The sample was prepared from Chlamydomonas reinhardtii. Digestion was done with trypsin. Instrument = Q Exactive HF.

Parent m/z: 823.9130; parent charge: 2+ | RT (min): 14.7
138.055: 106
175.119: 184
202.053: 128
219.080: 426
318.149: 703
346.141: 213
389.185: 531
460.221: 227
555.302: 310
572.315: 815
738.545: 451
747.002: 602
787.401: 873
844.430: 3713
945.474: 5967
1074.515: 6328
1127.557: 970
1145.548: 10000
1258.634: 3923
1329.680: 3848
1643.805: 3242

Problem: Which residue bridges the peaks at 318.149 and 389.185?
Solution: The step is 71.036; alanine (A) has residue mass 71.037 and matches it.

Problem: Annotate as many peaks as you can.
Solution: 175.12 [y1], 219.08 [b2], 318.15 [b3], 389.19 [b4], 555.30 [b6-H2O], 572.32 [y6], 787.40 [y9], 844.43 [y10], 945.47 [y11], 1074.52 [y12], 1127.56 [y13-H2O], 1145.55 [y13], 1258.63 [y14], 1329.68 [y15]

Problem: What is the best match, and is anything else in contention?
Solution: AM[+15.9949]VALAETGGSAPSAAAR
Conf.: confident

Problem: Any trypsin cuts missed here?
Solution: No, none.

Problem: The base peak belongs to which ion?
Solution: The m/z 1145.548 peak is y13, meaning the last 13 residues (AETGGSAPSAAAR), charge 1+.

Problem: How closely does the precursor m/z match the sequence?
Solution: m/z (calc) = 823.9120; error = +1.3 ppm.

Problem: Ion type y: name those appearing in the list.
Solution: y1, y6, y9, y10, y11, y12, y13, y14 and y15.